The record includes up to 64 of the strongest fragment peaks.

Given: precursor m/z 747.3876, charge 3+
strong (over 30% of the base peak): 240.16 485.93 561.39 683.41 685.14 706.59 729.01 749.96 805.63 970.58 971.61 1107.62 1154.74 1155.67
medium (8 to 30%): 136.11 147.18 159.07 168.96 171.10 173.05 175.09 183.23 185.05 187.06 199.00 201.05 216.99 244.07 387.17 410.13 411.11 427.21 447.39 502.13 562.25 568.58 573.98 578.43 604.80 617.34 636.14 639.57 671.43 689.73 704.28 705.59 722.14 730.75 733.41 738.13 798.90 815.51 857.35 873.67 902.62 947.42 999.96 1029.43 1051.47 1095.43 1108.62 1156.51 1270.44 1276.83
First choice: VSAEN[Deamidated]EIGIGDPSPPSKPVFAK - 75%; else something else - 25%
Identified fragments: 147.18 y1 | 183.23 y3^2 | 561.39 y5 | 689.73 y6 | 873.67 y8 | 970.58 y9 | 485.93 y9^2 | 1154.74 y11 | 805.63 y16^2 | 187.06 b2 | 387.17 b4 | 502.13 b5 | 1270.44 b13 | 447.39 y4-17 | 671.43 y6-18 | 240.16 b3-18 | 159.07 a2 | 1155.67 y11 M+1

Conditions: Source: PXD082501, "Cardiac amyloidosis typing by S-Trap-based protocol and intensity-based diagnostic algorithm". The sample material stems from Homo sapiens. Proteins were digested with trypsin. Instrument: Orbitrap Fusion; fragmentation: HCD. Low-resolution MS/MS; allow 0.5 m/z on fragment masses.